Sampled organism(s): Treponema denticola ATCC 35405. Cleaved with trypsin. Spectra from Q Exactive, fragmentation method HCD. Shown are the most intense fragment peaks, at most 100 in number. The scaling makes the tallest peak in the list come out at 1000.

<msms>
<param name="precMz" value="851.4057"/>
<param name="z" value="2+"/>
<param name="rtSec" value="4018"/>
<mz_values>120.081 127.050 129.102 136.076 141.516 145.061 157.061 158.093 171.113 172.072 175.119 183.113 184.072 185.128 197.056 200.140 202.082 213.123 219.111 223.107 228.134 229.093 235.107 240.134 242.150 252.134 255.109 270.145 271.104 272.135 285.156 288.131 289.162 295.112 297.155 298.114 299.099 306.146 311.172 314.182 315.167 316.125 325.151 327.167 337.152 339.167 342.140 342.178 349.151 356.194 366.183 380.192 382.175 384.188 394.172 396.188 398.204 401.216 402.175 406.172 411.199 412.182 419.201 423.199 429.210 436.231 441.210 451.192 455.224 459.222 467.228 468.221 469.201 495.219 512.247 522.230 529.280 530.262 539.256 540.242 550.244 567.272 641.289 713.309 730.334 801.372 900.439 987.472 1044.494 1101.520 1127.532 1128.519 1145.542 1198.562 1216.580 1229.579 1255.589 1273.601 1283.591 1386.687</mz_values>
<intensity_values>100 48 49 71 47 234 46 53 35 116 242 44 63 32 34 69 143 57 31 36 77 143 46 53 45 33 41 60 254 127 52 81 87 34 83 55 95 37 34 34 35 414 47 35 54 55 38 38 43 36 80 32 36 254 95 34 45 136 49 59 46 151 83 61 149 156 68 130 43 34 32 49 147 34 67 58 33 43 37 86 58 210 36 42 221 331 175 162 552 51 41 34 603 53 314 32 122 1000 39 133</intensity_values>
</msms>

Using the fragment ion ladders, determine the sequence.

Since the precursor at m/z 851.4057 has charge 2+, its neutral mass is 1700.797 Da.

y ladder, starting at 19.018 for water plus a proton, read from the C-terminus:
y1 175.119: +156.101 = R
y2 289.162: +114.043 = N
y3 436.231: +147.069 = F
y4 567.272: +131.041 = M
y5 730.334: +163.062 = Y
y6 801.372: +71.038 = A
y7 900.439: +99.067 = V
y8 987.472: +87.033 = S
y9 1044.494: +57.022 = G
y10 1145.542: +101.048 = T
y11 1216.580: +71.038 = A
y12 1273.601: +57.021 = G
y13 1386.687: +113.086 = L/I
Spacing between the final y ion and MH+: 315.12 = possibly E + W

b series | from N-terminus | start H+ (1.007):
b2 145.061: +144.054 = possibly G + S
b3 202.082: +57.021 = G
b4 316.125: +114.043 = N
b5 429.210: +113.085 = L/I

Sequence with mass gaps: <gap 144.054>GNLGATGSVAYMFNR. Any L could be I.

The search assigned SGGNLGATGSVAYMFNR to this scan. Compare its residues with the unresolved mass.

SG accounts for the 144.054 gap (calc. 144.053).
Its calculated mass is 1700.794 Da, and the precursor gives 1700.797.

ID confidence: 99%
Assigned peaks: 1273.601 [y12] | 1145.542 [y10] | 1044.494 [y9] | 316.125 [b4] | 801.372 [y6] | 1216.580 [y11] | 175.119 [y1] | 145.061 [b2] | 730.334 [y5] | 567.272 [y4] | 900.439 [y7] | 987.472 [y8] | 436.231 [y3] | 412.182 [b5-NH3] | 429.210 [b5] | 469.201 [b6-NH3] | 229.093 [int(GGN)] | 202.082 [b3] | 401.216 [a5] | 1386.687 [y13] | 272.135 [y2-NH3] | 1255.589 [y12-H2O] | 172.072 [int(GN)] | 120.081 [imm F] | 299.099 [b4-NH3] | 289.162 [y2] | 540.242 [b7-NH3] | 419.201 [y3-NH3] | 288.131 [a4] | 228.134 [int(NL)] | 136.076 [imm Y] | 200.140 [int(NL-CO)] | 184.072 [b3-H2O] | 550.244 [y4-NH3] | 298.114 [b4-H2O] | 1198.562 [y11-H2O] | 158.093 [y1-NH3] | 285.156 [int(GNL)] | 468.221 [b6-H2O] | 127.050 [b2-H2O] | 411.199 [b5-H2O] | 235.107 [int(AY)] | 242.150 [int(LGA)] | 713.309 [y5-NH3] | 1127.532 [y10-H2O] | 342.178 [int(GGNL)] | 539.256 [b7-H2O] | 641.289 [b8-NH3] | 356.194 [int(NLGA)] | 315.167 [int(GSVA)] | 171.113 [int(LG)] | 295.112 [int(YM)] | 1128.519 [y10-NH3]